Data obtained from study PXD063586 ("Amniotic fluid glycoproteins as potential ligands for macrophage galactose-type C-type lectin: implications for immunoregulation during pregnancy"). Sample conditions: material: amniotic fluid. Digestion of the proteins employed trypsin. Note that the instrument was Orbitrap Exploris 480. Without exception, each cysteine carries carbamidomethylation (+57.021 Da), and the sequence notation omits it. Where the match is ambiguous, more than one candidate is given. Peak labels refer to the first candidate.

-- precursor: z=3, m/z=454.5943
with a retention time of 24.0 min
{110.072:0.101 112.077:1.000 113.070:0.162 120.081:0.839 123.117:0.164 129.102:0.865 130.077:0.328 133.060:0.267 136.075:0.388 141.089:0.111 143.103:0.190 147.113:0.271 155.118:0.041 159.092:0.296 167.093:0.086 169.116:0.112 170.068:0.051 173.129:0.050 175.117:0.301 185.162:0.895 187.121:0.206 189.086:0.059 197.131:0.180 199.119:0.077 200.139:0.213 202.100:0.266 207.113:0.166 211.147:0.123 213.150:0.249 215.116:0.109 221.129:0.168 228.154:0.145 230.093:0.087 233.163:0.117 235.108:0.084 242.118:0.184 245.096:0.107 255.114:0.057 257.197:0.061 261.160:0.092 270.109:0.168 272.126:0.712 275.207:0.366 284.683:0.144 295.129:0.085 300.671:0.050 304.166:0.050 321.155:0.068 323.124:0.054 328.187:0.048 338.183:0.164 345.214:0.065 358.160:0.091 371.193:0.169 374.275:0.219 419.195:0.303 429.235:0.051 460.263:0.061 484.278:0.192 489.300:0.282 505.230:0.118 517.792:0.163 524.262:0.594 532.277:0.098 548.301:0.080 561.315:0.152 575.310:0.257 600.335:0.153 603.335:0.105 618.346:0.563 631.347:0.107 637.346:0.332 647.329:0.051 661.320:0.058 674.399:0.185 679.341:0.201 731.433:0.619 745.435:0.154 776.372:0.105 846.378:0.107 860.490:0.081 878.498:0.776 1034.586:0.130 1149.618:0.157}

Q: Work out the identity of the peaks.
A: y1 at 147.113; y2 at 275.207; y3 at 374.275; y4 at 489.300; y5 at 618.346; y6 at 731.433; y7 at 878.498; y8 at 1034.586; y8^2 at 517.792; y9 at 1149.618; y9^2 at 575.310; b3 at 328.187; b4 at 484.278; b5 at 631.347; y1-H2O at 129.102; y2-H2O at 257.197; y5-H2O at 600.335; y5-H2O^2 at 300.671; y7-H2O at 860.490; a2 at 185.162; internal LED at 358.160; internal VDK(fo) at 371.193; internal DK(fo)F at 419.195; internal FLED at 505.230; internal DK(fo)FL at 532.277; imm F at 120.081

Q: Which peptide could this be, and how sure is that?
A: LVDK(fo)FLEDVKK
Est. probability: 90%

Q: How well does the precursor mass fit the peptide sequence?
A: Taking 454.5940 as the calculated m/z, the error equals +0.6 ppm.